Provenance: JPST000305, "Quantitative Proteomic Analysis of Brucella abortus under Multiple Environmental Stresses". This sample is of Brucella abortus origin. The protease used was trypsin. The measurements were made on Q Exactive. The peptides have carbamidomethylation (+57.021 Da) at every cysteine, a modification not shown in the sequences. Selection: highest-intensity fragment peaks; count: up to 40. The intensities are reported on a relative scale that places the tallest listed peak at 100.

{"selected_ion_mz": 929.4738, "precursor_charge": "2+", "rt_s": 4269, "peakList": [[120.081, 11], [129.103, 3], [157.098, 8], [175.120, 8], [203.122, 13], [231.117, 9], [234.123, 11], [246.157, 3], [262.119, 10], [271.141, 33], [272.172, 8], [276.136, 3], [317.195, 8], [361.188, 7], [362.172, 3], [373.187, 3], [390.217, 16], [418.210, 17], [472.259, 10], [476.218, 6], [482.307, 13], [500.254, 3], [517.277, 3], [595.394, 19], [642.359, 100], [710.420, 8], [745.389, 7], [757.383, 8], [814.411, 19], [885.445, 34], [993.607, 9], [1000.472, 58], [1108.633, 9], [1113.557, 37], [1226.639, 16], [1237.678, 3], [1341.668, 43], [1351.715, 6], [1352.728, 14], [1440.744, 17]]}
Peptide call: GVNFVDLIDAGDPVEAAR
Chance of being right: 99%
Bonds covered: 14 of 17 | Protein's organism: Brucella abortus
Explained peaks: 120.081 is immonium F; 129.103 is a_2; 157.098 is b_2; 175.120 is y_1; 234.123 is int. NF-CO; 246.157 is y_2; 262.119 is int. NF; 271.141 is b_3; 317.195 is y_3; 361.188 is int. VNF; 362.172 is int. FVD; 390.217 is a_4; 418.210 is b_4; 476.218 is int. NFVD; 500.254 is b_5-NH3; 517.277 is b_5; 642.359 is y_6; 745.389 is b_7; 757.383 is y_7; 814.411 is y_8; 885.445 is y_9; 1000.472 is y_10; 1113.557 is y_11; 1226.639 is y_12; 1341.668 is y_13; 1440.744 is y_14